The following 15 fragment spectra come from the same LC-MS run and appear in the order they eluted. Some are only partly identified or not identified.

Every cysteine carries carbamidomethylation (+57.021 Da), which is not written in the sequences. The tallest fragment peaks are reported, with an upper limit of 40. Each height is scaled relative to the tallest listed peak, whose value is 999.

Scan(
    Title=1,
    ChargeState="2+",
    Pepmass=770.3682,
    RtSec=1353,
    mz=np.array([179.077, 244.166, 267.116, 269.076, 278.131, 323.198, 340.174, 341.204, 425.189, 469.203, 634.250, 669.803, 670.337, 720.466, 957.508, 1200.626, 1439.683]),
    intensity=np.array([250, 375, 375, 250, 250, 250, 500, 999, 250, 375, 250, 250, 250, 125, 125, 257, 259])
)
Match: TTHEGGAGVQCTPPK (prob. 90%)
Calculated monoisotopic mass: 1538.7147 Da
Bonds covered: 4 of 14
Explained peaks:
244.17 → y2
340.17 → b3
469.20 → b4
957.51 → y9

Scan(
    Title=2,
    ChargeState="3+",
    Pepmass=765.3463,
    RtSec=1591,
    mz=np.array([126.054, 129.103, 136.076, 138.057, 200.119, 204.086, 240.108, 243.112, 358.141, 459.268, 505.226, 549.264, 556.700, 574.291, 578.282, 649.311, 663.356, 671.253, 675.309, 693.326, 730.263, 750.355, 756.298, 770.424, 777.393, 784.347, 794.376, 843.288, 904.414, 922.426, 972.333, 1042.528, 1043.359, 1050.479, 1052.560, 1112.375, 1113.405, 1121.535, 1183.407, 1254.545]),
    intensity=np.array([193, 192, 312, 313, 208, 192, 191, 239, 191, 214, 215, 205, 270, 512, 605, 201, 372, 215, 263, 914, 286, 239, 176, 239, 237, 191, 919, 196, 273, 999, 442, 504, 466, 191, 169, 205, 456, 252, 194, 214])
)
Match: no peptide assigned

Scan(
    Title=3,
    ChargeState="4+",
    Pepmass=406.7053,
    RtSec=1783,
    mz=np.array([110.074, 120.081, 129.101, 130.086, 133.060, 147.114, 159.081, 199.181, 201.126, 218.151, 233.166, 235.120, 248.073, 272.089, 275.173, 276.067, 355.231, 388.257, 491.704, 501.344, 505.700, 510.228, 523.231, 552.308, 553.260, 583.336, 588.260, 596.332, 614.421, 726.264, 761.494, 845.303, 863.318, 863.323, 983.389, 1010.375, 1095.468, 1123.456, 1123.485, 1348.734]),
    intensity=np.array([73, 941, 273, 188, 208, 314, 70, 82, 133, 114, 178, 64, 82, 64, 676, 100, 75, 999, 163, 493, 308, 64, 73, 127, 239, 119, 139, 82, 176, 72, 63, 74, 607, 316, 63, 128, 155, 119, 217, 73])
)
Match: DCSPHEHFLILGAK (prob. 99%)
Calculated monoisotopic mass: 1622.7875 Da
Bonds covered: 9 of 13
Explained peaks:
120.08 → immonium F
129.10 → y1-H2O
130.09 → y1-NH3
147.11 → y1
201.13 → y2-NH3
218.15 → y2
235.12 → int. PH
248.07 → a2
275.17 → y3
276.07 → b2
355.23 → int. ILGA
388.26 → y4
501.34 → y5
505.70 → b8²⁺
614.42 → y6
726.26 → b6
761.49 → y7
845.30 → b7-H2O
863.32 → b7
1010.38 → b8
1095.47 → a9
1123.46 → b9
1348.73 → y12

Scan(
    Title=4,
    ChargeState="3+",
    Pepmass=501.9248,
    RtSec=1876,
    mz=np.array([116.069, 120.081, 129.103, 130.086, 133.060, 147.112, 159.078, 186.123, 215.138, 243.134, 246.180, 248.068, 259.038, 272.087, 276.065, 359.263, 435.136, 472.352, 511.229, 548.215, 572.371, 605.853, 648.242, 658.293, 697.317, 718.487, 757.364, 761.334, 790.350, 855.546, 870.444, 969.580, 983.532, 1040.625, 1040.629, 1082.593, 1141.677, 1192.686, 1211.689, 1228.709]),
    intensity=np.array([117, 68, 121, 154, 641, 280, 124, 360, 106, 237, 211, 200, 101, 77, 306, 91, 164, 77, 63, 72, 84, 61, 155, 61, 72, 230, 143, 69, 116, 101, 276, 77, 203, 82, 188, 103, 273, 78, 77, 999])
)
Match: DCSTANHFVILVK (prob. 99%)
Calculated monoisotopic mass: 1502.7551 Da
Bonds covered: 10 of 12
Explained peaks:
120.08 → immonium F
129.10 → y1-H2O
130.09 → y1-NH3
147.11 → y1
246.18 → y2
248.07 → a2
276.07 → b2
359.26 → y3
472.35 → y4
605.85 → y11-H2O²⁺
718.49 → y6
855.55 → y7
969.58 → y8
1040.63 → y9
1141.68 → y10
1211.69 → y11-NH3
1228.71 → y11

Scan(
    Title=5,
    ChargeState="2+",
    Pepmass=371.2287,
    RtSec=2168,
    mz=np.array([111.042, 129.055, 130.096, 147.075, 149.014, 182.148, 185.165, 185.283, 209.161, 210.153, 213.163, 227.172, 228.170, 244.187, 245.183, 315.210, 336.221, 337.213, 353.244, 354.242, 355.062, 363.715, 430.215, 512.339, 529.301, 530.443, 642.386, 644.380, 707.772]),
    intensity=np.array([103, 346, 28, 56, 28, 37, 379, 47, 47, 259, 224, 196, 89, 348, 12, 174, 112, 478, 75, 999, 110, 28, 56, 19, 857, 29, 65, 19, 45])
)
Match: VIVDAPK (prob. 90%)
Calculated monoisotopic mass: 740.4432 Da
Bonds covered: 4 of 6
Explained peaks:
185.17 → a2
213.16 → b2
315.21 → y3
430.22 → y4
529.30 → y5
642.39 → y6

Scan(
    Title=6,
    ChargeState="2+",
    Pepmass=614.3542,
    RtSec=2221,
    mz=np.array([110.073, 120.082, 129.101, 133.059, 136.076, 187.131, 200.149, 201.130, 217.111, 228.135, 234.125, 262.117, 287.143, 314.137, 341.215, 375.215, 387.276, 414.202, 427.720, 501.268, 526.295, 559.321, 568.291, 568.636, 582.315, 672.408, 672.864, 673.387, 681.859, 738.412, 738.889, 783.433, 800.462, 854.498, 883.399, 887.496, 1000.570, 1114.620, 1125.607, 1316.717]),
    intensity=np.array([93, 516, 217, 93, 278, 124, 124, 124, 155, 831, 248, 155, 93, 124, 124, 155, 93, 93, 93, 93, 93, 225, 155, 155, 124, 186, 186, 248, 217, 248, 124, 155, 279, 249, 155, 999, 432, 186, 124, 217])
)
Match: INISQLGDVLR (prob. 99%)
Calculated monoisotopic mass: 1226.6983 Da
Bonds covered: 7 of 10
Explained peaks:
228.14 → b2
341.22 → b3
387.28 → y3
414.20 → int. QLGD
559.32 → y5
672.41 → y6
783.43 → y7-NH3
800.46 → y7
887.50 → y8
1000.57 → y9
1114.62 → y10

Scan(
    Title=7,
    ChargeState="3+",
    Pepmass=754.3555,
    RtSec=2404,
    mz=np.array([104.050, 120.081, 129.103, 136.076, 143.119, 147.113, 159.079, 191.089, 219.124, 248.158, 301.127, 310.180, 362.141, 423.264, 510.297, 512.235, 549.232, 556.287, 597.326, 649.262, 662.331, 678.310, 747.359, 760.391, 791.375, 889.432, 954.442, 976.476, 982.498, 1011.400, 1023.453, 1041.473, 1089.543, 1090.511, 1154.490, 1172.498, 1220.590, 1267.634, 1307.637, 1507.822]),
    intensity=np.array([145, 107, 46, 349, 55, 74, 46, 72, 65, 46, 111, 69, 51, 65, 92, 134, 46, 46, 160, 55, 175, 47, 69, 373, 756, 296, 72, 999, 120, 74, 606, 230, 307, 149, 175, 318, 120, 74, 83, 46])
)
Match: HYTFLEYSMLSEYSSLYK (prob. 99%)
Calculated monoisotopic mass: 2260.0398 Da
Bonds covered: 14 of 17
Explained peaks:
104.05 → immonium M
120.08 → immonium F
129.10 → y1-H2O
136.08 → immonium Y
147.11 → y1
301.13 → b2
310.18 → y2
423.26 → y3
510.30 → y4
512.24 → b8-H2O²⁺
597.33 → y5
662.33 → b5
760.39 → y6
791.38 → b6
889.43 → y7
954.44 → b7
976.48 → y8
1023.45 → b8-H2O
1041.47 → b8
1089.54 → y9
1154.49 → b9-H2O
1172.50 → b9
1220.59 → y10
1307.64 → y11

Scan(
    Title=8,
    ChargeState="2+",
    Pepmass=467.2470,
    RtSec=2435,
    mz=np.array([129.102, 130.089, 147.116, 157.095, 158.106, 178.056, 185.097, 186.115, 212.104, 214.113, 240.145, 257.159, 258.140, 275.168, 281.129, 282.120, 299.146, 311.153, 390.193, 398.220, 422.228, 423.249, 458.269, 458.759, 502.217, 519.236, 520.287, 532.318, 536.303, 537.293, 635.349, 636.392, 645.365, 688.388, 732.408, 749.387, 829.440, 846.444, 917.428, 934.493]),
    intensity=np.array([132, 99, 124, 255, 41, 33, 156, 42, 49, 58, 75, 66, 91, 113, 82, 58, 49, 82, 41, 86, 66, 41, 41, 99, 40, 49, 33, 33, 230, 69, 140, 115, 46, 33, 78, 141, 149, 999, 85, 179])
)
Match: SPNVNFQK (prob. 90%)
Calculated monoisotopic mass: 932.4716 Da
Bonds covered: 7 of 7
Explained peaks:
129.10 → y1-H2O
130.09 → y1-NH3
147.12 → y1
157.10 → a2
185.10 → b2
212.10 → int. PN
257.16 → y2-H2O
258.14 → y2-NH3
275.17 → y2
281.13 → b3-H2O
299.15 → b3
422.23 → y3
519.24 → y4-NH3
536.30 → y4
635.35 → y5
749.39 → y6
829.44 → y7-NH3
846.44 → y7

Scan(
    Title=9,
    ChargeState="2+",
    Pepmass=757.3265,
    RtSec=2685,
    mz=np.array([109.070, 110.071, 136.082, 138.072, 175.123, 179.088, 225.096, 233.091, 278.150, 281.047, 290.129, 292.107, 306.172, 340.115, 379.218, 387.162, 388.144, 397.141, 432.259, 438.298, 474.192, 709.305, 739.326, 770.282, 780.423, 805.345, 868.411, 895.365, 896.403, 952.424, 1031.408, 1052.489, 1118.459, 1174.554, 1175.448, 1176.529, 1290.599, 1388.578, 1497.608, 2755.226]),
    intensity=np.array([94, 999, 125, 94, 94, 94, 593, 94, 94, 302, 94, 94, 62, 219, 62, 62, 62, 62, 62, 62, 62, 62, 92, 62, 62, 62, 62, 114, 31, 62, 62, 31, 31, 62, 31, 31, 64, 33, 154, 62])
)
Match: HSDGSYSAFGTNDR (prob. 90%)
Calculated monoisotopic mass: 1512.6229 Da
Bonds covered: 5 of 13
Explained peaks:
110.07 → immonium H
175.12 → y1
225.10 → b2
340.12 → b3
387.16 → y3-NH3
388.14 → int. GTND
397.14 → b4
709.31 → y6
1174.55 → y11

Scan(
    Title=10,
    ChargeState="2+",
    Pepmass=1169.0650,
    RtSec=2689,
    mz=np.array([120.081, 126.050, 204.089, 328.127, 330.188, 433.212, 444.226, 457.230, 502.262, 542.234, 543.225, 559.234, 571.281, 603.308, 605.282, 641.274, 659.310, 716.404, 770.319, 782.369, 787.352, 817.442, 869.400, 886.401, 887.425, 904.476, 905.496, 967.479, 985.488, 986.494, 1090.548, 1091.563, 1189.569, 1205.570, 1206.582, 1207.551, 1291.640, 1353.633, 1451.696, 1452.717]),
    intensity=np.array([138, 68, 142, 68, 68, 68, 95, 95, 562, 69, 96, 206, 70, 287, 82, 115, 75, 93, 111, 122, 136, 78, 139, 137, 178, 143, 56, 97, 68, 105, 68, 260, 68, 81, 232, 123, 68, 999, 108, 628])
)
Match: DVTNEVEVVFDWSTLTPETR (prob. 99%)
Calculated monoisotopic mass: 2336.1172 Da
Bonds covered: 11 of 19
Explained peaks:
120.08 → immonium F
457.23 → int. EVEV
502.26 → y4
559.23 → b5
603.31 → y5
641.27 → b6-NH3
716.40 → y6
770.32 → b7-NH3
787.35 → b7
817.44 → y7
869.40 → b8-NH3
886.40 → b8
887.43 → y8-NH3
904.48 → y8
967.48 → b9-H2O
985.49 → b9
1090.55 → y9
1205.57 → y10
1451.70 → y12

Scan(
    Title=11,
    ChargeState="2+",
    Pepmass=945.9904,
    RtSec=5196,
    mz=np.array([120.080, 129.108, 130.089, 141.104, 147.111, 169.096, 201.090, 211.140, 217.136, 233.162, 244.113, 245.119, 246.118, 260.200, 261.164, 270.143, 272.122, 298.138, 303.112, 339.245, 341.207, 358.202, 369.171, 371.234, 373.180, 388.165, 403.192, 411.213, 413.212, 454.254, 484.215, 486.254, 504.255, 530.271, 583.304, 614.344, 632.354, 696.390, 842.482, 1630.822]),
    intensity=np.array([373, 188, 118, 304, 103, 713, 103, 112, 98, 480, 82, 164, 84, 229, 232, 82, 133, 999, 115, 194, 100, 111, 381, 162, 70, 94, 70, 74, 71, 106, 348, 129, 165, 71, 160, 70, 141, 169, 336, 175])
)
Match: LFPAEADGTFPIKDELK (prob. 90%)
Calculated monoisotopic mass: 1889.9775 Da
Bonds covered: 7 of 16
Explained peaks:
120.08 → immonium F
130.09 → y1-NH3
147.11 → y1
233.16 → a2
260.20 → y2
261.16 → b2
272.12 → int. AEA
298.14 → int. PAE
358.20 → b3
369.17 → int. PAEA
371.23 → y3-H2O
403.19 → int. GTFP
454.25 → int. PIKD
486.25 → y4-H2O
504.26 → y4
583.30 → int. PIKDE
614.34 → y5-H2O
632.35 → y5
696.39 → int. PIKDEL
842.48 → y7
1630.82 → y15

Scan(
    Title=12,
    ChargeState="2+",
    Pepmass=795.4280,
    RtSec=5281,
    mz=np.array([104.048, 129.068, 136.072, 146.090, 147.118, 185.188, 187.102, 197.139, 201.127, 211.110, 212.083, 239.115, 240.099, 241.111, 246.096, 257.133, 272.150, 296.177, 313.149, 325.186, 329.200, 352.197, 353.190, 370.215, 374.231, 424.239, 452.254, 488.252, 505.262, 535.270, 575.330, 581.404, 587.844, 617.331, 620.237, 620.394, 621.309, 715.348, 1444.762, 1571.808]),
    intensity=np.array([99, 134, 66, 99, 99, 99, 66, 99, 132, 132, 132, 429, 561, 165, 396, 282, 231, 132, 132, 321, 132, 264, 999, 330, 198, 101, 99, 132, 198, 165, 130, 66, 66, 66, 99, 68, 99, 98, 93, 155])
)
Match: QQLVTTSVLDMNLK (prob. 80%)
Explained peaks:
147.12 → y1
201.13 → int. VT
239.12 → b2-H2O
240.10 → b2-NH3
246.10 → int. MN
257.13 → b2
352.20 → b3-H2O
353.19 → b3-NH3
370.22 → b3
374.23 → y3
452.25 → b4-NH3
488.25 → y4-NH3
505.26 → y4
1444.76 → y13-NH3

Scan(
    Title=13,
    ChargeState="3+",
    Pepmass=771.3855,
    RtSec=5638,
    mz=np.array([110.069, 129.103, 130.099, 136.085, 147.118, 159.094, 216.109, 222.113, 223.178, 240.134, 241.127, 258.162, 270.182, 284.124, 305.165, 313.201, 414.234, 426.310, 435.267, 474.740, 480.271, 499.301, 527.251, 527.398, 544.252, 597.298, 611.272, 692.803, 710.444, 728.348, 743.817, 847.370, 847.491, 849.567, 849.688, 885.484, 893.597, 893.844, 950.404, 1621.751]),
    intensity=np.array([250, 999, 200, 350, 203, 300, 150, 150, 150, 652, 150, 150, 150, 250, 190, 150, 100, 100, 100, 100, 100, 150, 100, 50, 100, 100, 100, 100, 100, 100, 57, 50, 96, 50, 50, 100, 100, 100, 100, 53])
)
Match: EKGVLWNTYCLTHLYEASK (prob. 60%)
Explained peaks:
110.07 → immonium H
129.10 → y1-H2O
147.12 → y1
159.09 → immonium W
240.13 → b2-H2O
241.13 → b2-NH3
270.18 → int. GVL
414.23 → b4
474.74 → y8²⁺
597.30 → y5

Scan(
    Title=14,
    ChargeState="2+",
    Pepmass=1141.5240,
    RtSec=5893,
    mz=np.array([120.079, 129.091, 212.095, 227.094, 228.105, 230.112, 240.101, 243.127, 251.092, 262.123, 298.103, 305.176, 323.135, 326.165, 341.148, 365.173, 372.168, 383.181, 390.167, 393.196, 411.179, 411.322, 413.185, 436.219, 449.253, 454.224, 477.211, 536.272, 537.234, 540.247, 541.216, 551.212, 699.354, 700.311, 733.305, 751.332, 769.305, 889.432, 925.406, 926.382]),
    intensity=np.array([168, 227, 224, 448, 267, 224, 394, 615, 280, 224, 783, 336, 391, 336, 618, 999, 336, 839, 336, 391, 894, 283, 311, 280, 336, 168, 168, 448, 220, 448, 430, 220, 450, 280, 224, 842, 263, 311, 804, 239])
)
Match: (pyro)-QGELEQTLNFDVPEYSGSSAK (prob. 90%)
Calculated monoisotopic mass: 2281.0386 Da
Bonds covered: 8 of 20
Explained peaks:
120.08 → immonium F
298.10 → b3
305.18 → y3
390.17 → int. PEY
411.18 → b4
449.25 → y5
536.27 → y6
540.25 → b5
699.35 → y7
751.33 → b7-H2O
925.41 → y9

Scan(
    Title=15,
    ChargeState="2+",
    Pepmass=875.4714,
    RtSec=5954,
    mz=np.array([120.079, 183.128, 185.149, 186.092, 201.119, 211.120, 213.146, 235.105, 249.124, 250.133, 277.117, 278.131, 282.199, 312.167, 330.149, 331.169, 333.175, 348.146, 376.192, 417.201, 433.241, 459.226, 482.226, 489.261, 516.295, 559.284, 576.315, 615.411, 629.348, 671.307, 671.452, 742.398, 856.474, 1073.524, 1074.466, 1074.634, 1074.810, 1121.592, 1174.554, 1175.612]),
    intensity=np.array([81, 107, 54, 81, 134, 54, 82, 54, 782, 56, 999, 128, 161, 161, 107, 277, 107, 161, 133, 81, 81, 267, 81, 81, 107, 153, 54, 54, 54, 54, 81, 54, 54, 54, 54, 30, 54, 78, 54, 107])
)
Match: FEVTVTPPSYLLANAK (prob. 90%)
Calculated monoisotopic mass: 1748.9349 Da
Bonds covered: 5 of 15
Explained peaks:
120.08 → immonium F
186.09 → int. AN
201.12 → y2-NH3
249.12 → a2
277.12 → b2
376.19 → b3
459.23 → b4-H2O
516.30 → y5
576.32 → b5
1121.59 → b10

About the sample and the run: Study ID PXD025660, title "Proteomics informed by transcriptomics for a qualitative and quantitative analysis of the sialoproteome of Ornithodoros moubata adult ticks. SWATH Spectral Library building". Species of origin: Ornithodoros moubata. Pilocarpine-stimulated saliva; in-solution trypsin digestion (DTT, iodoacetamide); pooled digest analysed by nanoLC C18, 45 min gradient, positive ESI on TripleTOF 6600+ in DDA mode (top 100) for spectral library. Experimental condition: material: saliva; time: adult, newly moulted, 4 months old; treatment: pilocarpine-stimulated salivation. Proteolysis: trypsin. Measured on TripleTOF 6600.